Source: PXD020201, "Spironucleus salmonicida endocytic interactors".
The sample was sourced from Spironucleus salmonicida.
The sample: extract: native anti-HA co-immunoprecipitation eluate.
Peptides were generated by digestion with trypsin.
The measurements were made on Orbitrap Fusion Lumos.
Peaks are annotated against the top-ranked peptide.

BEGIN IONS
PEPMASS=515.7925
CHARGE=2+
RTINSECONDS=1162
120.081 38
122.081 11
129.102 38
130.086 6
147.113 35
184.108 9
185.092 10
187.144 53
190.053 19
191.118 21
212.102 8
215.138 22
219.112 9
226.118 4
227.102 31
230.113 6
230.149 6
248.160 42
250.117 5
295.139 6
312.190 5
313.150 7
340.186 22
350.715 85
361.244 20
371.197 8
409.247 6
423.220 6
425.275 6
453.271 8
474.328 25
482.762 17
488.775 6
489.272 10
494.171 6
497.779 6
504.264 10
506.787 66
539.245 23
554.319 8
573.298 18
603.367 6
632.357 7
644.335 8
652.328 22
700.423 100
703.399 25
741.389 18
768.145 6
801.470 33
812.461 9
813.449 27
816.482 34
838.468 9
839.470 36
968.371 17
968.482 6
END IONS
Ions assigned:
* 147.113 = y1+
* 248.160 = y2+
* 361.244 = y3+
* 474.328 = y4+
* 603.367 = y5+
* 700.423 = y6+
* 350.715 = y6++
* 801.470 = y7+
* 230.113 = b2+
* 129.102 = y1-H2O+
* 130.086 = y1-NH3+
* 230.149 = y2-H2O+
* 212.102 = b2-H2O+
* 313.150 = b3-H2O+
* 539.245 = b5-H2O+
* 652.328 = b6-H2O+
* 506.787 = prec-H2O++
* 187.144 = IT-CO internal
* 215.138 = IT internal
* 227.102 = PE internal
* 340.186 = PEI internal
* 453.271 = PEII internal
* 554.319 = PEIIT internal
Hits: {"QTTPEIITK": 0.99}
Theoretical neutral mass: 1029.5706 Da; Error: -0.2 ppm; Matched intensity: 61%; Bonds covered: 7 of 8; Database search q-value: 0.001; Protein match: Uncharacterized protein (SS50377_18429, V6LC88); Taxon: Spironucleus salmonicida